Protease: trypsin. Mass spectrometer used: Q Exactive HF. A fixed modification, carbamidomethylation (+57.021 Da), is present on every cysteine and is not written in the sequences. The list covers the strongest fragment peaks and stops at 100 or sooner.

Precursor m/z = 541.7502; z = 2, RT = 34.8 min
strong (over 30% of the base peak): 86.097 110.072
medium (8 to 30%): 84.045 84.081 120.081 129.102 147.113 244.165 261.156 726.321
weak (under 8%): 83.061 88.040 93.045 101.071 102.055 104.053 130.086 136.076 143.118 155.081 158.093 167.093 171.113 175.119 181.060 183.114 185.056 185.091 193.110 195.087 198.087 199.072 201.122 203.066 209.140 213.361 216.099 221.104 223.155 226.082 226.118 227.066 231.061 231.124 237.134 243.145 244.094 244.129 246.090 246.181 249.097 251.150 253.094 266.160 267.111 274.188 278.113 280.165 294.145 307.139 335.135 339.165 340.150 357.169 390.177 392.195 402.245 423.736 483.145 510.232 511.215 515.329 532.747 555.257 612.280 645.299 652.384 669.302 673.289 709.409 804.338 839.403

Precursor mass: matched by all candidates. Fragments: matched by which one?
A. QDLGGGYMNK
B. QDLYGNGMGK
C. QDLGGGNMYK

(A)
The b and y ions that match come to 9 for A, 5 for B and 7 for C.

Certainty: 0.99
Interpreted peaks:
y1 +K 147.113
y2 +N 261.156
y3 +M 392.195
y4 +Y 555.257
y5 +G 612.280
y6 +G 669.302
y7 +G 726.321
y8 +L 839.403
b2 +QD 244.094
y1-H2O 129.102
y1-NH3 130.086
y2-H2O 243.145
y2-NH3 244.129
b2-H2O 226.082
b2-NH3 227.066
b3-H2O 339.165
b3-NH3 340.150
b6-H2O 510.232
b6-NH3 511.215
b7-H2O 673.289
b8-H2O 804.338
a1 101.071
a2 216.099
p-H2O 2+ 532.747
int GGY 278.113
int GGGY 335.135
Q-NH3 immonium 84.045
K-NH3 immonium 84.081
L/I immonium 86.097
D immonium 88.040
M immonium 104.053
Y immonium 136.076